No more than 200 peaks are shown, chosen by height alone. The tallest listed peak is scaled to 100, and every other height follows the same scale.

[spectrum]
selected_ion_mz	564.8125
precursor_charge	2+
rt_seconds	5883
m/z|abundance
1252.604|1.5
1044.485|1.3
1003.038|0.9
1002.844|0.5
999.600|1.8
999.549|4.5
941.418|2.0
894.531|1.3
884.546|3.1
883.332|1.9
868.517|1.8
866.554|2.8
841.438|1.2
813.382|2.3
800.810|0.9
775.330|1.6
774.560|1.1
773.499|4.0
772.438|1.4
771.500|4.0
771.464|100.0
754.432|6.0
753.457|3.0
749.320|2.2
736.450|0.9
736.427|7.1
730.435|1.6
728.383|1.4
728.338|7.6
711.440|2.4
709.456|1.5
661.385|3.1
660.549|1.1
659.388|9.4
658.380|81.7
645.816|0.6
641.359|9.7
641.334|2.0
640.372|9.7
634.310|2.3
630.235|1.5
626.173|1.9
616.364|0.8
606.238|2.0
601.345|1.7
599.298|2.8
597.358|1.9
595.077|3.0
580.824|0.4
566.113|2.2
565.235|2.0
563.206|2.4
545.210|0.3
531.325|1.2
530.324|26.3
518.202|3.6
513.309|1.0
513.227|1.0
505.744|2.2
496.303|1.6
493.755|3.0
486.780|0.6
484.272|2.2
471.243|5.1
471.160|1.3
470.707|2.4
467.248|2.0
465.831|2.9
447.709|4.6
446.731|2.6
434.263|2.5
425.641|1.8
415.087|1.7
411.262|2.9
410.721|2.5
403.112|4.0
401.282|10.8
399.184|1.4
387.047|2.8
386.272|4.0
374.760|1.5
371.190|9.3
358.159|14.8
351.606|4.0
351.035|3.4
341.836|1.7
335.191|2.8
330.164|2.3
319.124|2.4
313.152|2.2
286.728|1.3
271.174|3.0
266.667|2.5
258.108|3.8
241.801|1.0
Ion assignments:
401.282  y3
530.324  y4
658.380  y5
771.464  y6
884.546  y7
358.159  b3
471.243  b4
599.298  b5
728.338  b6
271.174  y2-17
640.372  y5-18
641.359  y5-17
753.457  y6-18
754.432  y6-17
434.263  y7-17(2+)
330.164  a3
258.108  int QE
371.190  int LQE
484.272  int ILQE
531.325  y4+i
659.388  y5+i
Hits:
- [Acetyl]-SDILQELLR: 0.99
Bond coverage: 5 of 8; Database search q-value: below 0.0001; From protein: Inositol polyphosphate 1-phosphatase (INPP1, P21327); Measured neutral mass: 1127.610 Da; Residues the ladder does not order: S1-D2, L7-R9

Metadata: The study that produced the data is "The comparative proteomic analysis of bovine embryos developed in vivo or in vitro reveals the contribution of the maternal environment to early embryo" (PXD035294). Sample organism: Bos taurus. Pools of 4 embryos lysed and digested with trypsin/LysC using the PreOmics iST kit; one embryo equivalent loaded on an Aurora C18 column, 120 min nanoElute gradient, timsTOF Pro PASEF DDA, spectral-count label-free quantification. Cleaved with trypsin. The mass spectrometer was timsTOF.